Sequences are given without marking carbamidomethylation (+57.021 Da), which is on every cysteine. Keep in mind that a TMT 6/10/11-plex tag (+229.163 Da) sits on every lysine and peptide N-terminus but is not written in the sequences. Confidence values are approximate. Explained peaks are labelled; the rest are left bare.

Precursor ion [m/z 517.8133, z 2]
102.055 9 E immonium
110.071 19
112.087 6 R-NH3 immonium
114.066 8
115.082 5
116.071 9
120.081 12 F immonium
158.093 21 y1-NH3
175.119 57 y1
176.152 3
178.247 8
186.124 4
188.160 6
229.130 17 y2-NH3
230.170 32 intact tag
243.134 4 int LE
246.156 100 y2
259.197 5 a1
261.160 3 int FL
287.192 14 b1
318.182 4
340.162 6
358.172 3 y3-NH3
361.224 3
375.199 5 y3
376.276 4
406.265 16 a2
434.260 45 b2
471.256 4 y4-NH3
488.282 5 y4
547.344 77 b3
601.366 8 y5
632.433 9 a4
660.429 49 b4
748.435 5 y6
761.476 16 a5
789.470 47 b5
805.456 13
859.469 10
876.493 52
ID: GFLLEAR
ID confidence: secure, 99%
Molecular formula: C45[13C]4H80N11[15N]O12
Calculated monoisotopic mass: 1033.6123 Da
Precursor error: -0.3 ppm
Intensity explained: 79%
Neutral mass: 1033.612 Da

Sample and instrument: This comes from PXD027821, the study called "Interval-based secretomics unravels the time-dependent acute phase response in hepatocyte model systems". Species sampled: Homo sapiens. Conditions of this sample: material: secretome (cell culture supernatant). Digestion of the proteins employed trypsin. Recorded on Q Exactive.